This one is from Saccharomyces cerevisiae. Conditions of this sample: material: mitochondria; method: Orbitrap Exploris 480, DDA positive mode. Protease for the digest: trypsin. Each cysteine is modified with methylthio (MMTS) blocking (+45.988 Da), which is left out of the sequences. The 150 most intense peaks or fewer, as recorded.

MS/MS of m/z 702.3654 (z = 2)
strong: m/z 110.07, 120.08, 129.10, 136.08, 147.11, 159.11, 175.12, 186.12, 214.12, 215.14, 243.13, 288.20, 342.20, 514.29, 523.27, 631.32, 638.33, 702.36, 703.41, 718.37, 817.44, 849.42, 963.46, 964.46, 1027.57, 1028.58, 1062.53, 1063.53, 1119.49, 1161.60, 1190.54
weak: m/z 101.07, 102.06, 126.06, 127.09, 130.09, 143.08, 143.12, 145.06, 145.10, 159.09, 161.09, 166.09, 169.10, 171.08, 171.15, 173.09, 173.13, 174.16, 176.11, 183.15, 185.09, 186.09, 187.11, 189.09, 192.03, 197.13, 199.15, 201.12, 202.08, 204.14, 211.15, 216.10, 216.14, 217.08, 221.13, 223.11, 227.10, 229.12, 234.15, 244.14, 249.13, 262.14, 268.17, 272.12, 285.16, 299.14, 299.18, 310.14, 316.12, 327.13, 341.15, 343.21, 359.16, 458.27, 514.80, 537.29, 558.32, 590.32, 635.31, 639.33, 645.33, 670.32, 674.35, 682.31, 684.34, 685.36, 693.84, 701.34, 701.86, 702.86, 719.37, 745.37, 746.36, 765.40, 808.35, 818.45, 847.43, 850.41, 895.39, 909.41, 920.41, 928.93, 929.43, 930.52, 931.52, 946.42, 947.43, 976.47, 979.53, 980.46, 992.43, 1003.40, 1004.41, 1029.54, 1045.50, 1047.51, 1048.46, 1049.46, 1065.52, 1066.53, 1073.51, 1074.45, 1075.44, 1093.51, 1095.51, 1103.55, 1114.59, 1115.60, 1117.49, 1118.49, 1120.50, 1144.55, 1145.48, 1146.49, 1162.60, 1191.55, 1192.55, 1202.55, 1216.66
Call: LEVVNMQNTIDK (confidence 99%)
Modifications: none; Matched intensity: 31%; Organism: Saccharomyces cerevisiae; Neutral mass: 1402.716 Da; Order taken from the database: L1-E2, N8-I10
Fragment matches:
imm. Q: 101.07
imm. E: 102.06
y1-H2O: 129.10
y1-NH3: 130.09
y1: 147.11
a2: 215.14
a2 isotope: 216.14
b2: 243.13
b2 isotope: 244.14
y2: 262.14
b3: 342.20
b3 isotope: 343.21
y5: 590.32
precursor 2+: 702.36
precursor 2+ isotope: 702.86
y6: 718.37
y6 isotope: 719.37
y7: 849.42
y8: 963.46
y8 isotope: 964.46
y9-NH3: 1045.50
y9: 1062.53
y9 isotope: 1063.53
y10: 1161.60
y10 isotope: 1162.60